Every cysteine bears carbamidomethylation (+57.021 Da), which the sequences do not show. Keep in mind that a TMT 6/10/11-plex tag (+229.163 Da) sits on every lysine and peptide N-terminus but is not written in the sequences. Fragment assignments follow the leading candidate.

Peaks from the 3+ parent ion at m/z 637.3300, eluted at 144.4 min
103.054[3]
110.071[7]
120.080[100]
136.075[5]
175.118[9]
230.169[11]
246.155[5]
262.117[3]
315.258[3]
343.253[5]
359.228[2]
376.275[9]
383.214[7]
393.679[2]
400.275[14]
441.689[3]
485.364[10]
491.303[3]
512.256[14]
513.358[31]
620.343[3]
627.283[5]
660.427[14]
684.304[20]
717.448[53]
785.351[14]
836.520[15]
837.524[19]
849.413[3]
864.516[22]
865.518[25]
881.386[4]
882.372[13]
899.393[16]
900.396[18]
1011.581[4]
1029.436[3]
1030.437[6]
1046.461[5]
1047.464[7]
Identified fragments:
* 110.071 = imm H
* 120.080 = imm F
* 175.118 = y_1
* 230.169 = cleaved tag
* 246.155 = y_2
* 262.117 = int FN
* 315.258 = a_1
* 343.253 = b_1
* 383.214 = y_3
* 400.275 = b_2
* 441.689 = y_8-NH3++
* 485.364 = a_3
* 512.256 = y_4
* 513.358 = b_3
* 627.283 = y_5
* 660.427 = b_4
* 684.304 = y_6
* 717.448 = b_5
* 785.351 = y_7
* 836.520 = a_6
* 864.516 = b_6
* 881.386 = y_8-H2O
* 882.372 = y_8-NH3
* 899.393 = y_8
* 900.396 = y_8 13C
* 1011.581 = b_7
* 1029.436 = y_9-NH3
* 1046.461 = y_9
Candidate sequences:
- LGIFGFFNTGDEHAR, very high
Formula: C85[13C]4H129N22[15N]O24
Theoretical neutral mass: 1908.9685 Da
Error: -0.2 ppm
Bonds covered: 14 of 14
Precursor neutral mass: 1908.968 Da

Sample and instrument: The sample was sourced from Felis catus. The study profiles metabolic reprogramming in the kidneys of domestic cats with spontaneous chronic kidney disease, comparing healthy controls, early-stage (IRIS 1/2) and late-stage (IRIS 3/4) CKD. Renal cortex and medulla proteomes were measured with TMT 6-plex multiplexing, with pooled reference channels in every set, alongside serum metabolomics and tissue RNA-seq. The proteins underwent trypsin digestion. Acquisition instrument: Orbitrap Fusion Lumos.